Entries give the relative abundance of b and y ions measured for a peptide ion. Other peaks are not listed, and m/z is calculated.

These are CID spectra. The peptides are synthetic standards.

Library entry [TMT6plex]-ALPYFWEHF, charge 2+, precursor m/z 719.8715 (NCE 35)
301.207 5 b(1)
303.145 20 y(2)
414.291 17 b(2)
432.188 4 y(3)
511.344 3 b(3)
569.771 1 y(8)^2+
618.267 7 y(4)
637.332 100 b(8)^2+
674.407 14 b(4)
765.336 3 y(5)
821.476 32 b(5)
1007.555 22 b(6)
1025.452 9 y(7)
1136.598 83 b(7)
1138.536 3 y(8)

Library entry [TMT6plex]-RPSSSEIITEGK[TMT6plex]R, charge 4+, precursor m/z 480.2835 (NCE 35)
175.119 8 y(1)
193.639 3 b(1)^2+
197.138 1 y(3)^3+
266.692 1 y(2)^2+
285.682 3 b(3)^2+
295.203 81 y(3)^2+
311.529 4 y(6)^3+
329.198 5 b(4)^2+
349.224 17 y(7)^3+
359.724 5 y(4)^2+
372.714 4 b(5)^2+
386.271 4 b(1)
410.248 17 y(5)^2+
437.235 36 b(6)^2+
466.790 38 y(6)^2+
493.777 36 b(7)^2+
511.621 4 y(12)^3+
523.332 32 y(7)^2+
550.319 20 b(8)^2+
582.005 43 b(12)^3+
587.853 100 y(8)^2+
589.398 23 y(3)
600.843 15 b(9)^2+
631.369 16 y(9)^2+
657.388 3 b(4)
665.364 43 b(10)^2+
674.885 12 y(10)^2+
693.875 4 b(11)^2+
718.441 2 y(4)
766.928 8 y(12)^2+
873.463 2 b(6)
986.547 4 b(7)
1099.631 1 b(8)

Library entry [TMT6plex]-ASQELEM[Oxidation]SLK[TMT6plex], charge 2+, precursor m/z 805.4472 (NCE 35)
301.207 22 b(1)
376.276 63 y(1)
388.239 16 b(2)
489.360 27 y(2)
516.298 22 b(3)
576.392 37 y(3)
611.831 1 y(8)^2+
645.341 68 b(4)
723.427 35 y(4)
758.425 59 b(5)
852.470 19 y(5)
887.467 100 b(6)
965.554 37 y(6)
1034.503 16 b(7)
1094.596 18 y(7)
1121.535 16 b(8)
1222.655 6 y(8)
1234.619 23 b(9)
1309.687 25 y(9)

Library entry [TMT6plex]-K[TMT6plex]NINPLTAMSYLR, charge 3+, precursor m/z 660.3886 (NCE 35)
288.203 3 y(2)
294.218 7 b(1)^2+
351.239 23 b(2)^2+
407.781 21 b(3)^2+
421.215 2 y(7)^2+
451.266 27 y(3)
464.803 100 b(4)^2+
513.329 30 b(5)^2+
526.284 6 y(9)^2+
538.298 18 y(4)
569.871 30 b(6)^2+
583.305 4 y(10)^2+
587.428 11 b(1)
620.395 21 b(7)^2+
639.847 39 y(11)^2+
669.339 9 y(5)
696.869 3 y(12)^2+
701.471 6 b(2)
721.434 13 b(9)^2+
740.376 17 y(6)
764.950 20 b(10)^2+
814.555 7 b(3)
841.424 39 y(7)
846.481 9 b(11)^2+
903.023 21 b(12)^2+
928.598 15 b(4)
954.508 7 y(8)
1051.560 41 y(9)
1165.603 15 y(10)
1278.688 2 y(11)
1392.730 2 y(12)

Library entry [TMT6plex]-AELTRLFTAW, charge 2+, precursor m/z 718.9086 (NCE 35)
205.097 2 y(1)
276.134 5 y(2)
301.207 13 b(1)
377.182 2 y(3)
400.745 22 b(5)^2+
430.250 33 b(2)
457.287 8 b(6)^2+
504.287 2 y(8)^2+
524.250 3 y(4)
530.821 13 b(7)^2+
543.334 22 b(3)
568.809 3 y(9)^2+
581.345 32 b(8)^2+
616.864 100 b(9)^2+
637.334 5 y(5)
644.382 15 b(4)
793.436 7 y(6)
800.483 12 b(5)
894.483 13 y(7)
913.567 3 b(6)
1007.567 35 y(8)
1060.635 8 b(7)
1136.610 20 y(9)
1161.683 5 b(8)
1232.720 7 b(9)

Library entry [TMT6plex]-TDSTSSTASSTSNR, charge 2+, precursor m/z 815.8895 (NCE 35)
331.218 10 b(1)
376.194 2 y(3)
446.245 83 b(2)
477.242 7 y(4)
533.277 11 b(3)
549.755 1 y(11)^2+
564.274 7 y(5)
634.325 16 b(4)
651.306 6 y(6)
721.357 10 b(5)
722.343 16 y(7)
808.389 12 b(6)
823.390 1 y(8)
909.436 7 b(7)
910.422 16 y(9)
980.473 18 b(8)
997.454 19 y(10)
1067.505 8 b(9)
1098.502 8 y(11)
1154.537 11 b(10)
1185.534 100 y(12)
1255.585 3 b(11)
1300.561 11 y(13)
1342.617 2 b(12)
1456.660 12 b(13)

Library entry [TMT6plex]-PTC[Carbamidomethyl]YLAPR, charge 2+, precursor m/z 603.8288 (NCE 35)
175.119 3 y(1)
228.650 2 y(4)^2+
272.172 11 y(2)
327.223 1 b(1)
343.209 8 y(3)
428.271 5 b(2)
456.293 8 y(4)
588.301 17 b(3)
619.356 10 y(5)
751.365 34 b(4)
779.387 11 y(6)
864.449 50 b(5)
880.435 14 y(7)
935.486 100 b(6)
1032.539 9 b(7)

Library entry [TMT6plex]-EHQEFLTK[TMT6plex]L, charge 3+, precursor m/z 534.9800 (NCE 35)
312.669 20 b(3)^2+
377.190 59 b(4)^2+
450.724 100 b(5)^2+
489.360 29 y(2)
496.272 29 b(2)
507.266 45 b(6)^2+
554.334 6 y(7)^2+
557.790 14 b(7)^2+
590.407 73 y(3)
624.330 6 b(3)
703.492 29 y(4)
753.373 8 b(4)
850.560 16 y(5)
900.441 4 b(5)
979.603 4 y(6)
1107.661 20 y(7)

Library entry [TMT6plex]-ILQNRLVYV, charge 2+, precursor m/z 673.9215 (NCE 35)
281.150 17 y(2)
343.254 38 b(1)
382.227 2 y(6)^2+
427.774 72 b(5)^2+
456.338 30 b(2)
484.316 49 b(6)^2+
493.302 2 y(4)
502.798 1 y(8)^2+
533.850 100 b(7)^2+
584.397 29 b(3)
615.382 98 b(8)^2+
649.403 6 y(5)
698.440 9 b(4)
763.446 15 y(6)
854.541 4 b(5)
891.505 27 y(7)
967.625 5 b(6)
1004.589 80 y(8)
1066.693 25 b(7)
1229.757 2 b(8)

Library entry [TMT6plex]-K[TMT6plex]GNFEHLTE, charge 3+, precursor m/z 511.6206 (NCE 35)
249.108 16 y(2)
250.129 1 y(4)^2+
362.192 3 y(3)
379.750 1 b(3)^2+
453.284 7 b(4)^2+
517.805 24 b(5)^2+
586.335 100 b(6)^2+
587.428 69 b(1)
642.877 87 b(7)^2+
693.401 4 b(8)^2+

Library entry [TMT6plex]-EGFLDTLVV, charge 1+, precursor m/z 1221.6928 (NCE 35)
359.213 2 b(1)
416.234 3 b(2)
563.303 12 b(3)
676.387 12 b(4)
791.414 87 b(5)
892.461 41 b(6)
1005.545 90 b(7)
1104.614 100 b(8)

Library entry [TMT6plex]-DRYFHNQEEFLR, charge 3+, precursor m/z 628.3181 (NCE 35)
251.153 4 b(2)^2+
288.203 2 y(2)
332.684 2 b(3)^2+
345.197 11 b(1)
406.219 2 b(4)^2+
435.271 25 y(3)
474.748 15 b(5)^2+
501.298 4 b(2)
531.770 21 b(6)^2+
536.762 9 y(8)^2+
564.314 22 y(4)
595.799 25 b(7)^2+
660.320 44 b(8)^2+
664.362 1 b(3)
691.828 1 y(10)^2+
693.357 16 y(5)
724.841 100 b(9)^2+
769.879 28 y(11)^2+
798.376 76 b(10)^2+
811.430 3 b(4)
821.415 15 y(6)
854.918 45 b(11)^2+
935.458 26 y(7)
948.489 4 b(5)
1062.532 2 b(6)
1072.517 4 y(8)
1219.585 3 y(9)
1382.649 1 y(10)

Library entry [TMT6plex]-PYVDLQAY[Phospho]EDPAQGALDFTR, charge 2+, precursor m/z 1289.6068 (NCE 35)
423.235 5 y(3)
490.286 3 b(2)
538.262 2 y(4)
589.355 5 b(3)
651.346 2 y(5)
660.315 1 y(12)^2+
704.382 22 b(4)
722.383 2 y(6)
779.405 5 y(7)
817.466 8 b(5)
907.463 2 y(8)
937.920 2 y(16)^2+
945.524 12 b(6)
978.500 2 y(9)
1016.561 6 b(7)
1044.967 2 y(18)^2+
1075.553 100 y(10)
1126.499 3 y(19)^2+
1190.580 10 y(11)
1259.591 11 b(8)
1319.623 3 y(12)
1388.634 6 b(9)
1503.661 62 b(10)
1562.652 3 y(13)
1633.689 5 y(14)
1671.750 2 b(12)
1799.809 2 b(13)
1856.831 1 b(14)
1874.832 9 y(16)
1927.868 2 b(15)
1989.859 2 y(17)